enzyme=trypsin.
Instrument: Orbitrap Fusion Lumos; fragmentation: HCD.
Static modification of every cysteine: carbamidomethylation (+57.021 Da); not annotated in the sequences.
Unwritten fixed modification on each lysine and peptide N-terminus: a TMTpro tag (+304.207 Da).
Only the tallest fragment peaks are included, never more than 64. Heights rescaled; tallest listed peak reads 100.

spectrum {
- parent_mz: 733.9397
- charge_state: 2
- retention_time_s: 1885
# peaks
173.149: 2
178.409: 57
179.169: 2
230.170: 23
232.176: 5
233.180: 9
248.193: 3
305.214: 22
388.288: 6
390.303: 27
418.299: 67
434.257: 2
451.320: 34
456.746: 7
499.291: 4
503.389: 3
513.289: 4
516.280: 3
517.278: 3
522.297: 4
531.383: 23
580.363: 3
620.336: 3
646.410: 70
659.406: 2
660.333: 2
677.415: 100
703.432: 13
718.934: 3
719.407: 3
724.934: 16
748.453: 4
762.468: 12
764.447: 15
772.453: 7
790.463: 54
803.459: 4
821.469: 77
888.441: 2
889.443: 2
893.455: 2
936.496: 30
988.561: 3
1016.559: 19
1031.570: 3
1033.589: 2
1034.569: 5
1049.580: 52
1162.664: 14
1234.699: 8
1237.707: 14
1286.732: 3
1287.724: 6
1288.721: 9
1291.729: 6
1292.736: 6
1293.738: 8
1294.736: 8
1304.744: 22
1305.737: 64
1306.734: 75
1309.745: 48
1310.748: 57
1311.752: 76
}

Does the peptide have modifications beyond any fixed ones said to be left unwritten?
The answer is no.

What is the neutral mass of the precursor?
1465.865 Da [(m/z − 1.00728) × 2].

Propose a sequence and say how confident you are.
ILDGSPEK [99%]

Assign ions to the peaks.
451.320 -> y1+, 580.363 -> y2+, 677.415 -> y3+, 764.447 -> y4+, 821.469 -> y5+, 936.496 -> y6+, 1049.580 -> y7+, 418.299 -> b1+, 531.383 -> b2+, 646.410 -> b3+, 703.432 -> b4+, 790.463 -> b5+, 1016.559 -> b7+, 659.406 -> y3-H2O+, 803.459 -> y5-H2O+, 1031.570 -> y7-H2O+, 772.453 -> b5-H2O+, 390.303 -> a1+, 503.389 -> a2+, 762.468 -> a5+, 988.561 -> a7+, 724.934 -> p-H2O++, 305.214 -> whole tag

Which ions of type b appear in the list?
b1, b2, b3, b4, b5 and b7.

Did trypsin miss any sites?
None were missed.